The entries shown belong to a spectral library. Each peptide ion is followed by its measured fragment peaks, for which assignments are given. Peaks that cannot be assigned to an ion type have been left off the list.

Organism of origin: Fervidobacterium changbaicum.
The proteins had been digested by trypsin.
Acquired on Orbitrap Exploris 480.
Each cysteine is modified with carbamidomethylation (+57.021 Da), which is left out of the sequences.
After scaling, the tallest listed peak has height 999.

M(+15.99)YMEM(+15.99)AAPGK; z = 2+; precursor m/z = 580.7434
[129.102,402] (y1-H2O)
[130.086,116] (y1-NH3)
[136.076,389] (imm. Y)
[147.112,260] (y1)
[204.134,205] (y2)
[283.110,164] (a2)
[283.177,67] (y3-H2O)
[301.186,999] (y3)
[372.223,114] (y4)
[655.341,98] (y7-CH4SO)
[719.333,138] (y7)
[850.375,77] (y8)
Assignment confidence: 85%
Other contenders: MYM(+15.99)EM(+15.99)AAPGK (10%)

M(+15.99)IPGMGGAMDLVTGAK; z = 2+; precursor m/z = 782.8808
[127.087,76] (PG-CO internal)
[129.102,137] (y1-H2O)
[147.113,112] (y1)
[155.081,326] (PG internal)
[186.087,60] (GGA internal)
[201.123,63] (y2-NH3)
[233.132,999] (a2)
[261.128,127] (b2)
[376.220,192] (y4)
[588.370,133] (y6)
[644.307,88] (y14-NH3^2)
[652.817,581] (y14^2)
[703.399,59] (y7)
[834.433,67] (y8)
[905.474,85] (y9)
[962.507,82] (y10)
[1019.518,338] (y11)
[1150.547,113] (y12)
[1207.586,204] (y13)
[1286.635,64] (y14-H2O)
[1304.631,506] (y14)
Assignment confidence: 99%

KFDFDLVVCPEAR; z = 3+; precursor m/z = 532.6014
[120.081,299] (imm. F)
[133.043,385] (imm. C(cam))
[175.119,240] (y1)
[232.111,64] (VC-CO internal)
[235.107,199] (FD-CO internal)
[236.629,144] (y4^2)
[246.156,455] (y2)
[260.107,120] (VC internal)
[263.103,103] (FD internal)
[316.645,111] (y5^2)
[375.195,62] (y3)
[378.131,80] (DFD internal)
[391.195,63] (b3)
[455.224,106] (y4-NH3)
[472.251,999] (y4)
[615.253,65] (y5-NH3)
[632.282,652] (y5)
[635.282,66] (b5-H2O)
[653.294,304] (b5)
[731.347,584] (y6)
[738.380,134] (a6)
[766.376,429] (b6)
[830.411,61] (y7)
[865.447,352] (b7)
Assignment confidence: 99%